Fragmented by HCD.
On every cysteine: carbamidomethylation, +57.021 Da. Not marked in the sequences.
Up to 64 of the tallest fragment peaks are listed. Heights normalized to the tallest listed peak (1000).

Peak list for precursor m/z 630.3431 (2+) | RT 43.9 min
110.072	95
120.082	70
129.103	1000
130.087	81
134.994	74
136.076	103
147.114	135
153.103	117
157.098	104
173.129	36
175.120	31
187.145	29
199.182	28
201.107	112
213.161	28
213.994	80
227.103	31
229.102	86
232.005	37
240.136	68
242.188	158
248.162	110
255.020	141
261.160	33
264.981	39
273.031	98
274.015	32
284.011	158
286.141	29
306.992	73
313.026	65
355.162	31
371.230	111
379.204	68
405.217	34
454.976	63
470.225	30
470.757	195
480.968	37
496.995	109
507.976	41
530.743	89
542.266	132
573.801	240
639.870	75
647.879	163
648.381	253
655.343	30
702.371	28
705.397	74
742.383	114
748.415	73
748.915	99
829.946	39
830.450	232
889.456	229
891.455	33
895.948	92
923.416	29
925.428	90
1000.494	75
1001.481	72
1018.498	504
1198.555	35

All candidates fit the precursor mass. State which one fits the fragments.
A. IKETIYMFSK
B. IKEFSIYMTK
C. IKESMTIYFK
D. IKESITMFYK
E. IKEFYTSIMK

B, which is IKEFSIYMTK.

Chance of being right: 0.99
Matched peaks:
147.11  y1 +K
248.16  y2 +T
379.20  y3 +M
542.27  y4 +Y
742.38  y6 +SI
889.46  y7 +F
1018.50  y8 +E
573.80  y9++ +K
242.19  b2 +IK
371.23  b3 +E
129.10  y1-H2O
130.09  y1-NH3
1000.49  y8-H2O
405.22  int(KEF)
120.08  immonium F
136.08  immonium Y